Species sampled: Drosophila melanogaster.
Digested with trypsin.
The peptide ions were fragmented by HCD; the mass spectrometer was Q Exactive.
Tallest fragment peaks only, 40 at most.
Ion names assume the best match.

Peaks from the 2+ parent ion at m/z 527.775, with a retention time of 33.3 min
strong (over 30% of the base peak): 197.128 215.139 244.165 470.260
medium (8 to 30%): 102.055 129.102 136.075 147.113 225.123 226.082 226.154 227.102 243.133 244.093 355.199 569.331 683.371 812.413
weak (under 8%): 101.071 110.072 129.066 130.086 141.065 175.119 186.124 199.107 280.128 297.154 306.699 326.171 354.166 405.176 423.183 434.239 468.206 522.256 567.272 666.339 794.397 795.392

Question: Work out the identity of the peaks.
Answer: [(147.113, "y(1)"), (244.165, "y(2)"), (470.260, "y(4)"), (569.331, "y(5)"), (683.371, "y(6)"), (812.413, "y(7)"), (243.133, "b(2)"), (129.102, "y(1)-H2O"), (130.086, "y(1)-NH3"), (226.154, "y(2)-H2O"), (355.199, "y(3)-H2O"), (666.339, "y(6)-NH3"), (794.397, "y(7)-H2O"), (795.392, "y(7)-NH3"), (225.123, "b(2)-H2O"), (354.166, "b(3)-H2O"), (468.206, "b(4)-H2O"), (567.272, "b(5)-H2O"), (102.055, "a(1)"), (215.139, "a(2)"), (197.128, "VP internal"), (199.107, "PE-CO internal"), (226.082, "EN-H2O internal"), (227.102, "PE internal"), (244.093, "EN internal"), (326.171, "VPE internal")]

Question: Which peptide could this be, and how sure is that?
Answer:
  ELENVPEPK (prob. 99%)

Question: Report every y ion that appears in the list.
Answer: y1, y2, y4, y5, y6 and y7.

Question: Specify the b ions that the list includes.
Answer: b2.